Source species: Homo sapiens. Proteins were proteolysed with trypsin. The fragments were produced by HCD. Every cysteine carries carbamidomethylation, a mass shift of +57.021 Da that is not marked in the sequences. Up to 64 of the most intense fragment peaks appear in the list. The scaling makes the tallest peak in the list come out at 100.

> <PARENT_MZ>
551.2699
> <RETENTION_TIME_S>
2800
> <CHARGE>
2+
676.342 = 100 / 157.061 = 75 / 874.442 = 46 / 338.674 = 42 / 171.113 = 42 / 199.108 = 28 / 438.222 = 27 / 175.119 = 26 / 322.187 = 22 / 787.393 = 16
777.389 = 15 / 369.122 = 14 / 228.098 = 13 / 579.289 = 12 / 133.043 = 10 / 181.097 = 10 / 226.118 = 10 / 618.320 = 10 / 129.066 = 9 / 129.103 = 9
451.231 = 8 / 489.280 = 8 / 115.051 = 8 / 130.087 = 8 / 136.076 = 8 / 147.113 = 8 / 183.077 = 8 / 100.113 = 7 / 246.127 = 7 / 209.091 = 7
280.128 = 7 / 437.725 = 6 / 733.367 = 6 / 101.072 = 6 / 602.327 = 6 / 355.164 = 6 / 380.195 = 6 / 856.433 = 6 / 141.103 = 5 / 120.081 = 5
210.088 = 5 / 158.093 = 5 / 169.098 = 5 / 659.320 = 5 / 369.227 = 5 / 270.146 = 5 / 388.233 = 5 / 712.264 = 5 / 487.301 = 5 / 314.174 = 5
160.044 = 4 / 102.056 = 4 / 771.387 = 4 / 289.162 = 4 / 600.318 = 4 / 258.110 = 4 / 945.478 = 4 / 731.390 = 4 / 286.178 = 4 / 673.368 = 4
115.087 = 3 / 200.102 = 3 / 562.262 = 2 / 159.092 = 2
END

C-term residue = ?
Arginine, R.

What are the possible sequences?
* (ac)-NAPTPQEFR 0.99

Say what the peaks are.
676.342 y5
157.061 b1
874.442 y7
338.674 y5^2
171.113 int(PT-CO)
199.108 int(PT)
175.119 y1
322.187 y2
777.389 y6
228.098 b2
579.289 y4
181.097 int(PT-H2O)
226.118 int(PQ)
129.066 a1
451.231 y3
437.725 y7^2
101.072 imm Q
355.164 int(PQE)
380.195 y6-H2O^2
856.433 y7-H2O
141.103 int(AP-CO)
120.081 imm F
210.088 b2-H2O
158.093 y1-NH3
169.098 int(AP)
659.320 y5-NH3
270.146 int(APT)
102.056 imm E
258.110 int(QE)
945.478 y8
200.102 a2
562.262 y4-NH3

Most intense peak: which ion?
The peak at m/z 676.342 belongs to y5, i.e. the last 5 residues (PQEFR), charge 1+.